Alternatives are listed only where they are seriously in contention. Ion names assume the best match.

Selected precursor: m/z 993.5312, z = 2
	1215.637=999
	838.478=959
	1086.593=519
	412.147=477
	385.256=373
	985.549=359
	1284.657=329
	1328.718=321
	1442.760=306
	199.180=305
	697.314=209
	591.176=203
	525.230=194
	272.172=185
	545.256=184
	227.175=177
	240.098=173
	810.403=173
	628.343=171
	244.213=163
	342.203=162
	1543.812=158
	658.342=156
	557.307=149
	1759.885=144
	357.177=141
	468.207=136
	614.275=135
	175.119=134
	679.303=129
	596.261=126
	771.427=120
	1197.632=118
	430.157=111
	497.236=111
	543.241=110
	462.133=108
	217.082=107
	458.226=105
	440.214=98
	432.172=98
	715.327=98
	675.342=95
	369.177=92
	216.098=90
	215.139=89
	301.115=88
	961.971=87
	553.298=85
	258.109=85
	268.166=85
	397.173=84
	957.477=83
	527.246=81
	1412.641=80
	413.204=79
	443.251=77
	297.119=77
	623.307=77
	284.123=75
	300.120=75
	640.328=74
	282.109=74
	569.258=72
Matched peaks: 175.119 y1, 272.172 y2, 385.256 y3, 557.307 y5, 628.343 y6, 838.478 y8, 985.549 y9, 1086.593 y10, 1215.637 y11, 1328.718 y12, 1442.760 y13, 1543.812 y14, 1759.885 y16, 227.175 b2, 342.203 b3, 443.251 b4, 658.342 b6, 771.427 b7, 1197.632 y11-H2O, 640.328 b6-H2O, 199.180 a2, 216.098 TN internal, 217.082 DT internal, 357.177 NIE internal, 432.172 DTTN internal, 458.226 TNIE internal
Potential peptides:
#1 IIDTTNIETFPIAGDLPR - 99%
Modified residues: none | Chemical formula: C89H144N22O29 | Calculated mass: 1985.0470 Da | Intensity explained: 57% | Bonds covered: 14 of 17 | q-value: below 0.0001 | Protein: Ras guanine nucleotide exchange factor glfB-like C-terminal domain-containing protein (EHI_009560, C4LZ31) | Residues: 68-85 | Precursor neutral mass: 1985.048 Da

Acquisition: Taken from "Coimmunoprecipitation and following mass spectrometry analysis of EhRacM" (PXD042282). Organism(s): Entamoeba histolytica HM-1:IMSS. The sample: strain: HM-1:IMSS; material: trophozoites; genotype: HA-EhRacM overexpression; treatment: DSP crosslinking; medium: BIS medium; extract: anti-HA co-immunoprecipitation eluate. Proteolytic enzyme: trypsin. Acquired on Orbitrap Fusion Lumos.